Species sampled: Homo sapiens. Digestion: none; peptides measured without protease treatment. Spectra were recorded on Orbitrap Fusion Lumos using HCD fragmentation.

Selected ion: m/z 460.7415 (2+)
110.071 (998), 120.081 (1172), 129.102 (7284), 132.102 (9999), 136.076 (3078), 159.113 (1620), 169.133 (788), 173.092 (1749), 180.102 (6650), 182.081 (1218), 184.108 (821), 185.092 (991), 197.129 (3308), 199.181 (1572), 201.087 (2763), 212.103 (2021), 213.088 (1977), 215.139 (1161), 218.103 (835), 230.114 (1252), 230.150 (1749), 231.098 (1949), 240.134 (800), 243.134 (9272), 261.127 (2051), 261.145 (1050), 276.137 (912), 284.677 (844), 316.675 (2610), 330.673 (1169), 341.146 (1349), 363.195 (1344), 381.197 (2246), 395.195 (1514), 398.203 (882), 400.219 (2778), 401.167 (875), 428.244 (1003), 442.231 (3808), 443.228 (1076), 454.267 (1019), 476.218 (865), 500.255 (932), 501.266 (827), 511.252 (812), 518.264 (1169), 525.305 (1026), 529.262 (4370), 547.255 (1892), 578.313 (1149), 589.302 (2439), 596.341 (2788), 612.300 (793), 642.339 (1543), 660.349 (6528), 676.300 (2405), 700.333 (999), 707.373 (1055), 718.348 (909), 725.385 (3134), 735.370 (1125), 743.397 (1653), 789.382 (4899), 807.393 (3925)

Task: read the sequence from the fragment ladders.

The neutral mass calculated from the precursor m/z 460.7415 and charge 2+ is 919.468 Da.

y fragments, read from the C-terminus, starting with one water and one proton (19.018):
y1 132.102: +113.084 = L/I
y2 261.145: +129.043 = E
y(n) 807.393: +546.248 = a gap, left open
What remains between the final y ion and the whole peptide (MH+)? 113.08 = L/I

b fragments, read from the N-terminus, starting with one proton (1.007):
b2 261.127: +260.120 = a gap that fits L/I + M(+15.99), or P + Y (order open)
b4 518.264: +257.137 = a gap that fits E + K, or R + T (order open)
b5 589.302: +71.038 = A
b7 789.382: +200.080 = a gap that fits A + E, or C + P (order open)
Going from the last b ion to the whole peptide (MH+ minus water): 113.08 = L/I

Across the two ladders, b 261.127 to the complement of y 807.393: 147.04 = M(+15.99)
Across the two ladders, b 589.302 to the complement of y 261.145: 71.04 = A

Result: LM(+15.99)[257.137]AAEL, incomplete where a mass is shown. Leu and Ile weigh the same, so both are written L.

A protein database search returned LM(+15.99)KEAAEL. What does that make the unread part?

257.137 = KE (calculated 257.138)
Its calculated mass is 919.468 Da, and the precursor gives 919.468.

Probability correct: 95%
Close rivals: M(+15.99)LEKAAEL (confidence 5%)
Fragment matches under the best match:
132.102	y1
243.134	y2-H2O
789.382	b7
807.393	y7
197.129	b2-CH4SO
725.385	b7-CH4SO
596.341	b6-CH4SO
400.219	KEAA internal
589.302	b5
261.127	b2
743.397	y7-CH4SO
395.195	b7 2+
330.673	b6 2+
518.264	b4
261.145	y2
525.305	b5-CH4SO
454.267	b4-CH4SO
500.255	b4-H2O
401.167	EAAE internal
476.218	M(+15.99)KEA internal